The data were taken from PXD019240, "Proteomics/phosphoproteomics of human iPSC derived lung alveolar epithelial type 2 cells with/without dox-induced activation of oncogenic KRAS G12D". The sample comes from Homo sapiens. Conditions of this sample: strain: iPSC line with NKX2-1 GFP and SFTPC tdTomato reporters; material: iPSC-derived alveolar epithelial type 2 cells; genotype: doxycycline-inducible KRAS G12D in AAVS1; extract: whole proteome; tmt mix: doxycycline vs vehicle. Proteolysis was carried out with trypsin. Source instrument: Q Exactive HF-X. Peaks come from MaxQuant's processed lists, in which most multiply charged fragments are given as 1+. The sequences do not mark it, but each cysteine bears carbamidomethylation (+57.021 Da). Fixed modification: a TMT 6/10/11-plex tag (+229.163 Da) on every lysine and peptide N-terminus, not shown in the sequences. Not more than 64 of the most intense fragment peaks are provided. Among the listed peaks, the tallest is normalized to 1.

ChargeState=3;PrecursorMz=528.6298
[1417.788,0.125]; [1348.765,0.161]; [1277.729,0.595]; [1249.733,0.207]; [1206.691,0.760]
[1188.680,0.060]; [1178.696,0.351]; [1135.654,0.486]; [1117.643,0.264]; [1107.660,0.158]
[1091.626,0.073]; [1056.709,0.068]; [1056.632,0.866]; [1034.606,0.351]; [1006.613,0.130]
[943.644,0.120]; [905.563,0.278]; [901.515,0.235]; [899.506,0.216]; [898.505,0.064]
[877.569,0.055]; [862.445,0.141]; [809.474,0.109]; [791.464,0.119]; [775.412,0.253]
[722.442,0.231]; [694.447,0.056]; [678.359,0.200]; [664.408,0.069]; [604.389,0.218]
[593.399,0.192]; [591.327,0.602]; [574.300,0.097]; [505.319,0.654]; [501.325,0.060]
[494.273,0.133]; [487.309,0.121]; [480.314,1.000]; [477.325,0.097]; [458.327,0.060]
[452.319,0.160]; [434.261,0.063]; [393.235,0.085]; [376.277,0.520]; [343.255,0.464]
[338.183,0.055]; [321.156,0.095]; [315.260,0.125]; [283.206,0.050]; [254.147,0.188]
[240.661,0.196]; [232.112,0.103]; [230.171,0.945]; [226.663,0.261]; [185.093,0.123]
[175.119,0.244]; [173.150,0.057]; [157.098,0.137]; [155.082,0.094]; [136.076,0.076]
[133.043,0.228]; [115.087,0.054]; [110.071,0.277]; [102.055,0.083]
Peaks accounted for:
m/z 175.119: y1 +R
m/z 338.183: y2 +Y
m/z 494.273: y4 +GV
m/z 591.327: y5 +P
m/z 678.359: y6 +S
m/z 775.412: y7 +P
m/z 862.445: y8 +S
m/z 343.255: b1 +L
m/z 480.314: b2 +H
m/z 240.661: b2^2
m/z 593.399: b3 +L
m/z 722.442: b4 +E
m/z 809.474: b5 +S
m/z 321.156: y2-NH3
m/z 574.300: y5-NH3
m/z 791.464: b5-H2O
m/z 315.260: a1
m/z 452.319: a2
m/z 694.447: a4
m/z 102.055: immonium E
m/z 110.071: immonium H
m/z 136.076: immonium Y
m/z 230.171: cleaved tag
Proposed sequence: LHLESPSPGVYR, confident
Molecular formula: C69[13C]4H115N18[15N]O20
Explained intensity: 40%
Cleavages seen: 10 of 11
Taxon: Homo sapiens
Precursor neutral mass: 1582.868 Da
Residues the ladder does not order: G9-V10